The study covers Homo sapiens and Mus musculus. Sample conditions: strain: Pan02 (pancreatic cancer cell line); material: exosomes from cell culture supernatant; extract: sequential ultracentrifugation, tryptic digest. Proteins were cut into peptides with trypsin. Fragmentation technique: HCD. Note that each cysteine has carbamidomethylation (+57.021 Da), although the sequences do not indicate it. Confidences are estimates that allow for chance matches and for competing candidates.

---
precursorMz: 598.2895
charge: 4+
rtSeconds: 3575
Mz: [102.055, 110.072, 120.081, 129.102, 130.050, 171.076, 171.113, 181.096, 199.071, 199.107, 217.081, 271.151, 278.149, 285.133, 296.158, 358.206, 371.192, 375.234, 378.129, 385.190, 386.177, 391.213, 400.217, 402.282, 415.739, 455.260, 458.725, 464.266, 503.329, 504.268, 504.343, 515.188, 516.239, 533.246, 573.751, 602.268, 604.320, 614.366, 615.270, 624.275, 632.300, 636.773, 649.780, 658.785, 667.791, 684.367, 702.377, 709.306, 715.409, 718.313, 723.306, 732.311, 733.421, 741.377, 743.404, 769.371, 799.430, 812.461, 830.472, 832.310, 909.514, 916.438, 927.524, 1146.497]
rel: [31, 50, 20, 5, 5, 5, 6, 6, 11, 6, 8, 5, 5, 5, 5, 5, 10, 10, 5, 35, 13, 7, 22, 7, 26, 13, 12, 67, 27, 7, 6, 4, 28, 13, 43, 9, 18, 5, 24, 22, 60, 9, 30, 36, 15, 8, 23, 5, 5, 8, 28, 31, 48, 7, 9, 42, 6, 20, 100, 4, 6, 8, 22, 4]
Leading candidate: NRDFVHFDDTSEPPTETVRK
Reliability: 99%
Competing matches: none in contention
Calculated mass: 2389.1299 Da
Error: -0.4 ppm
Matched intensity: 78%
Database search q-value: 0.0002
Neutral mass: 2389.129 Da
Order taken from the database: N1-R2, V5-H6, T15-E16, V18-K20
Ions assigned: 402.282 = y3, 503.329 = y4, 733.421 = y6, 830.472 = y7, 415.739 = y7^2, 927.524 = y8, 464.266 = y8^2, 271.151 = b2, 386.177 = b3, 533.246 = b4, 769.371 = b6, 385.190 = b6^2, 916.438 = b7, 458.725 = b7^2, 516.239 = b8^2, 1146.497 = b9, 573.751 = b9^2, 624.275 = b10^2, 667.791 = b11^2, 732.311 = b12^2, 129.102 = y1-H2O, 614.366 = y5-H2O, 715.409 = y6-H2O, 358.206 = y6-H2O^2, 812.461 = y7-H2O, 909.514 = y8-H2O, 455.260 = y8-H2O^2, 615.270 = b10-H2O^2, 658.785 = b11-H2O^2, 723.306 = b12-H2O^2, 741.377 = a6, 171.113 = internal PT-CO, 181.096 = internal PT-H2O, 199.071 = internal DT-H2O, 199.107 = internal PT, 217.081 = internal DT, 278.149 = internal PPT-H2O, 285.133 = internal HF, 296.158 = internal PPT, 378.129 = internal FDD, 515.188 = internal HFDD, 684.367 = internal PTETVR, 102.055 = E immonium, 110.072 = H immonium, 120.081 = F immonium